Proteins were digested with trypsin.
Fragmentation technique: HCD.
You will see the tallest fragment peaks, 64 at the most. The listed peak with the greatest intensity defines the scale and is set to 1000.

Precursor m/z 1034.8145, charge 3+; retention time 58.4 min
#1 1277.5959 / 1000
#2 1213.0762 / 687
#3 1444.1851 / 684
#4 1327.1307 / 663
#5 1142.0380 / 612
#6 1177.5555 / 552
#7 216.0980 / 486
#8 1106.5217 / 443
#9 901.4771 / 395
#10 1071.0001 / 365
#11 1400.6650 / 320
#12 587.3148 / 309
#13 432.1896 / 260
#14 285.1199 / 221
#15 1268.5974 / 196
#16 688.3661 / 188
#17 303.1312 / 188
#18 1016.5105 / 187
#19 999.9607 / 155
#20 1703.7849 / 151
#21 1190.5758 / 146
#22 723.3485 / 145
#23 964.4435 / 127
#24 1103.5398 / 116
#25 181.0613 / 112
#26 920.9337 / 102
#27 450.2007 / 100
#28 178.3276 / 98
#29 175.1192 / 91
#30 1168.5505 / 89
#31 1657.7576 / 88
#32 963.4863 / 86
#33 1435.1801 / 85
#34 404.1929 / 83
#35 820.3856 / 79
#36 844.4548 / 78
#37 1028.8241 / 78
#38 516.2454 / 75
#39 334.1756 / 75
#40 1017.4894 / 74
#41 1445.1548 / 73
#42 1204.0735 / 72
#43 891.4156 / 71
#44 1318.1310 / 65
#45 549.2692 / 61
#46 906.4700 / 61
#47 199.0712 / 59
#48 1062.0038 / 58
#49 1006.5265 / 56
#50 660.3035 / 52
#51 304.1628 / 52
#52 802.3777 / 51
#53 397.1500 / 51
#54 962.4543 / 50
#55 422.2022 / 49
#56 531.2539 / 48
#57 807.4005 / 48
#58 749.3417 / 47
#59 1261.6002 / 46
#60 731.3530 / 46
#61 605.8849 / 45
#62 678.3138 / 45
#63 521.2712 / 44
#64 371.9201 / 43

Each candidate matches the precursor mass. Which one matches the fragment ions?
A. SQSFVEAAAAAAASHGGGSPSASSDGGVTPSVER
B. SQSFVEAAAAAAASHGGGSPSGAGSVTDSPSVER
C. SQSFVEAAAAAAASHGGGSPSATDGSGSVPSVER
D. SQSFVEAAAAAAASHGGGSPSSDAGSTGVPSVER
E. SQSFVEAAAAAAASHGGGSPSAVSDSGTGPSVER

A.

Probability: 99%
Assignments:
m/z 175.12: y1
m/z 199.07: b2-NH3
m/z 216.10: b2
m/z 285.12: b3-H2O
m/z 303.13: b3
m/z 304.16: y2
m/z 334.18: internal SFV
m/z 422.20: a4
m/z 432.19: b4-H2O
m/z 450.20: b4
m/z 521.27: a5
m/z 531.25: b5-H2O
m/z 549.27: b5
m/z 587.31: y5
m/z 660.30: b6-H2O
m/z 678.31: b6
m/z 688.37: y6
m/z 723.35: y15++
m/z 749.34: b7
m/z 802.38: b8-H2O
m/z 820.39: b8
m/z 844.45: y8
m/z 891.42: b9
m/z 901.48: y9
m/z 920.93: y20++
m/z 962.45: b10
m/z 964.44: y21++
m/z 999.96: y22++
m/z 1016.51: y10
m/z 1028.82: precursor-H2O+++
m/z 1062.00: y24-H2O++
m/z 1071.00: y24++
m/z 1103.54: y11
m/z 1106.52: y25++
m/z 1142.04: y26++
m/z 1168.55: y27-H2O++
m/z 1177.56: y27++
m/z 1190.58: y12
m/z 1204.07: y28-H2O++
m/z 1213.08: y28++
m/z 1261.60: y13
m/z 1268.60: y29-H2O++
m/z 1277.60: y29++
m/z 1318.13: y30-H2O++
m/z 1327.13: y30++
m/z 1400.67: y31++
m/z 1435.18: y32-H2O++
m/z 1444.19: y32++
m/z 1657.76: b19
m/z 1703.78: y19